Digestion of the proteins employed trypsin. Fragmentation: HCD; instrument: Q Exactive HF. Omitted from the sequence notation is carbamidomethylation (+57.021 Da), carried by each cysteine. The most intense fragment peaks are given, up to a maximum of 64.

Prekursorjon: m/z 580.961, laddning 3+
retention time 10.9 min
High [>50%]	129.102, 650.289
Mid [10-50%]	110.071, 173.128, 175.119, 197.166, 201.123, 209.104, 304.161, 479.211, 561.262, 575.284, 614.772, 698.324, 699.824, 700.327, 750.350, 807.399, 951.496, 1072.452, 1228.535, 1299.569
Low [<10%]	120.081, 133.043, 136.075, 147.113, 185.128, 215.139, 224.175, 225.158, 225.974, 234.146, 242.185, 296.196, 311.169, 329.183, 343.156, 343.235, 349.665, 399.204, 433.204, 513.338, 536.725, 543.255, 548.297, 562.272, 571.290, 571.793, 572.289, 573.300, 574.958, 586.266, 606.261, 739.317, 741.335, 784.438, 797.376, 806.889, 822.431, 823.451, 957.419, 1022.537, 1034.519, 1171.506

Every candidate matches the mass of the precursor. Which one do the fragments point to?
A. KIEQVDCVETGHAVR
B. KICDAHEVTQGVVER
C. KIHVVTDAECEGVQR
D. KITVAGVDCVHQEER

Best fit: D
Totals of matched b and y ions: 4 for A, 5 for B, 4 for C and 24 for D.

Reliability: 0.99
Peak assignments: 110.07 [imm. H]; 133.04 [imm. C(cam)]; 173.13 [internal TV-CO]; 175.12 [y1+]; 201.12 [internal TV]; 215.14 [internal IT]; 224.18 [b2-H2O+]; 225.16 [b2-NH3+]; 242.19 [b2+]; 304.16 [y2+]; 329.18 [internal TVAG]; 343.24 [b3+]; 349.67 [y5++]; 399.20 [y6++]; 433.20 [y3+]; 479.21 [y7++]; 513.34 [b5+]; 536.73 [y8++]; 543.26 [y4-H2O+]; 561.26 [y4+]; 574.96 [precursor-H2O+++]; 575.28 [precursor-NH3+++]; 586.27 [y9++]; 606.26 [y10-NH3++]; 614.77 [y10++]; 650.29 [y11++]; 698.32 [y5+]; 699.82 [y12++]; 700.33 [y12++ isotope]; 741.34 [y13-H2O++]; 750.35 [y13++]; 797.38 [y6+]; 806.89 [y14++]; 957.42 [y7+]; 1072.45 [y8+]; 1171.51 [y9+]; 1228.54 [y10+]; 1299.57 [y11+]